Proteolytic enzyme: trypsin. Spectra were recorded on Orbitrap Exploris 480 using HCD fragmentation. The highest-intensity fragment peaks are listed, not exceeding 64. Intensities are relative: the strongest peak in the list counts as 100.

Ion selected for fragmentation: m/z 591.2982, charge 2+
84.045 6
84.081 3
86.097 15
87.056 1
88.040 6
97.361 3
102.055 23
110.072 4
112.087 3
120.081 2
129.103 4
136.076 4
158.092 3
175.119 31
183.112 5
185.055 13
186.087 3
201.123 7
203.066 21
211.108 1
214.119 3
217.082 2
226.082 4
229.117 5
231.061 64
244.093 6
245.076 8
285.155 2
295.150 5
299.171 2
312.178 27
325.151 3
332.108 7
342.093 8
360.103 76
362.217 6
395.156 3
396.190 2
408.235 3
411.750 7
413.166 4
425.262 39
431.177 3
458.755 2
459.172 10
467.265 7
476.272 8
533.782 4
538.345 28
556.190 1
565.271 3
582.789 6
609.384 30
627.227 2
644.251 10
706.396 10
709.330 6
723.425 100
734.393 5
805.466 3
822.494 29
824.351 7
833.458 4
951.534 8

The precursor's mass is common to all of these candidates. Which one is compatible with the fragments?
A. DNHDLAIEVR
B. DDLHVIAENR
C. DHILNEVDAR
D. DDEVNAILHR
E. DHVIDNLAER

D fits best. Matching the b and y ions to the spectrum gives 3 for A, 5 for B, 3 for C, 16 for D and 2 for E.

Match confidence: 99%
Assignments: 84.045 = imm E-H2O | 86.097 = imm L/I | 87.056 = imm N | 88.040 = a1 | 102.055 = imm E | 110.072 = imm H | 112.087 = imm R-NH3 | 158.092 = y1-NH3 | 175.119 = y1 | 186.087 = internal NA | 201.123 = internal EV-CO | 203.066 = a2 | 211.108 = internal EV-H2O | 214.119 = internal VN | 217.082 = internal DE-CO | 229.117 = internal EV | 231.061 = b2 | 245.076 = internal DE | 285.155 = internal VNA | 295.150 = y2-NH3 | 299.171 = internal NAI | 312.178 = y2 | 332.108 = a3 | 342.093 = b3-H2O | 360.103 = b3 | 362.217 = y6++ | 408.235 = y3-NH3 | 411.750 = y7++ | 425.262 = y3 | 431.177 = a4 | 459.172 = b4 | 467.265 = y8-H2O++ | 476.272 = y8++ | 533.782 = y9++ | 538.345 = y4 | 556.190 = b5-NH3 | 582.789 = prec-NH3++ | 609.384 = y5 | 627.227 = b6-NH3 | 644.251 = b6 | 706.396 = y6-NH3 | 723.425 = y6 | 805.466 = y7-NH3 | 822.494 = y7 | 951.534 = y8